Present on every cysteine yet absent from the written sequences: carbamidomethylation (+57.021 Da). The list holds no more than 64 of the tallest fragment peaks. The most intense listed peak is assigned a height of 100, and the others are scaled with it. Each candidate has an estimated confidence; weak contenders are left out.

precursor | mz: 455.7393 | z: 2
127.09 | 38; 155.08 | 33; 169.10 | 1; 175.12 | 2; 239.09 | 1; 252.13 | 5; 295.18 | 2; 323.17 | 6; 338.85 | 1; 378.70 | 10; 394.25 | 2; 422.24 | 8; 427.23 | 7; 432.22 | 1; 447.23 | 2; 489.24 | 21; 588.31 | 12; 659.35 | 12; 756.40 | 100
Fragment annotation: {"a_2": 127.09, "b_2": 155.08, "int(PA)": 169.10, "y_1": 175.12, "b_3": 252.13, "a_4": 295.18, "b_4": 323.17, "y_7++": 378.70, "a_5": 394.25, "b_5": 422.24, "y_8++": 427.23, "y_3": 432.22, "parent-NH3++": 447.23, "y_4": 489.24, "y_5": 588.31, "y_6": 659.35, "y_7": 756.40}
Peptide matches:
1. GPPAVGQER	99%
Mods: none
Calculated monoisotopic mass: 909.4668 Da
Matched intensity: 99%
Cleavages seen: 7 of 8
Protein's organism: Homo sapiens
Stretches of unproven order: Q7-E8

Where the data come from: The sample analysed here came from Homo sapiens. Precursors were fragmented using HCD.